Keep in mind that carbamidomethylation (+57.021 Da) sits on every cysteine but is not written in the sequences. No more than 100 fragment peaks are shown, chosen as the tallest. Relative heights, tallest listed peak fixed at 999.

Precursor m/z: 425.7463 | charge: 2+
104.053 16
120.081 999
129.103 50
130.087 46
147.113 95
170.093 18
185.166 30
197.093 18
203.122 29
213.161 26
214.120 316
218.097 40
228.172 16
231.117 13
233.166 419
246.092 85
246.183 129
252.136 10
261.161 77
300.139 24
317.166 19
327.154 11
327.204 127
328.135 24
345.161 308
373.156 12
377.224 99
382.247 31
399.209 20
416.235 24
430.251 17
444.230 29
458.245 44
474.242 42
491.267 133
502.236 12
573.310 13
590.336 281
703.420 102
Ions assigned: 147.113 -> y_1 +K, 246.183 -> y_2 +V, 377.224 -> y_3 +M, 491.267 -> y_4 +N, 590.336 -> y_5 +V, 703.420 -> y_6 +L, 261.161 -> b_2 +FL, 129.103 -> y_1-H2O, 130.087 -> y_1-NH3, 228.172 -> y_2-H2O, 474.242 -> y_4-NH3, 573.310 -> y_5-NH3, 233.166 -> a_2, 185.166 -> int. LV-CO, 203.122 -> int. MV-CO, 213.161 -> int. LV, 214.120 -> int. VN, 218.097 -> int. NM-CO, 231.117 -> int. MV, 246.092 -> int. NM, 327.204 -> int. LVN, 345.161 -> int. VNM, 444.230 -> int. VNMV, 458.245 -> int. LVNM, 104.053 -> imm M, 120.081 -> imm F
Interpretation: FLVNMVK (confidence 0.99)
Precursor mass error: -0.2 ppm | Bond coverage: 6 of 6 | Protein match: Afamin isoform X1 (AFM, A0A6J2DHZ3) | Location: 550-556 | Species: Zalophus californianus | Observed mass: 849.478 Da | Stretches of unproven order: none

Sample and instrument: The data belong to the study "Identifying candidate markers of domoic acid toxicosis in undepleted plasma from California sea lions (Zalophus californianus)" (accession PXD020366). Origin (species): Zalophus californianus. Conditions of this sample: material: plasma, undepleted. The proteins underwent trypsin digestion. The mass spectrometer was Orbitrap Fusion Lumos.